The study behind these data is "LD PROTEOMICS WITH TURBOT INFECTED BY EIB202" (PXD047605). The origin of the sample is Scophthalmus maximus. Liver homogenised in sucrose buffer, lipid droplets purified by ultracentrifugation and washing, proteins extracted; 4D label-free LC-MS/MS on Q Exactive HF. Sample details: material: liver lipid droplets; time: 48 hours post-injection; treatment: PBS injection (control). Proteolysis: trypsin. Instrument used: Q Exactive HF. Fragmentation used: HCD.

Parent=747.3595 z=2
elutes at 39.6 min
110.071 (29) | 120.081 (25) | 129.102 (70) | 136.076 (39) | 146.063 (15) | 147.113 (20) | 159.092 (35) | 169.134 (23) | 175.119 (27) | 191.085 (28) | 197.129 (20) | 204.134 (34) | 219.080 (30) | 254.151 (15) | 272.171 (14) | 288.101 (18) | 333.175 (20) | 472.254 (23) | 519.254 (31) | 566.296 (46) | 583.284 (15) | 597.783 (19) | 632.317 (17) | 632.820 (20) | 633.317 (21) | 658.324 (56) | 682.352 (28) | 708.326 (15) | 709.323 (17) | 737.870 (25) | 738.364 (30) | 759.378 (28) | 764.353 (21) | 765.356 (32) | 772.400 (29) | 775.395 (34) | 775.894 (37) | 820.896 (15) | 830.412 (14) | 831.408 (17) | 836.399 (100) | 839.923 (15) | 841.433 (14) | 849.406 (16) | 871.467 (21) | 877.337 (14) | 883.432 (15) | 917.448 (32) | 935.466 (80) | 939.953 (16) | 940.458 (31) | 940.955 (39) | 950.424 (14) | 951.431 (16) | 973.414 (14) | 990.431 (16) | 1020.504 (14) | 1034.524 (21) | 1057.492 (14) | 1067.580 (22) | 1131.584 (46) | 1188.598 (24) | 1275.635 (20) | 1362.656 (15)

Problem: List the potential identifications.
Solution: MSSGPVVAM[Oxidation]VWEGK (99%)

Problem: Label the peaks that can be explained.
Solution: y1-H2O (129.102), y1 (147.113), W immonium (159.092), int. PV-CO (169.134), a2 (191.085), int. PV (197.129), y2 (204.134), b2 (219.080), int. GPV (254.151), b3-H2O (288.101), y3 (333.175), y4 (519.254), y10^2 (566.296), b7 (658.324), p-H2O^2 (738.364), y6 (765.356), y7-CH4SO (772.400), y7 (836.399), y8-CH4SO (871.467), y8-H2O (917.448), y8 (935.466), y9 (1034.524), y10-CH4SO (1067.580), y10 (1131.584), y11 (1188.598), y12 (1275.635), y13 (1362.656)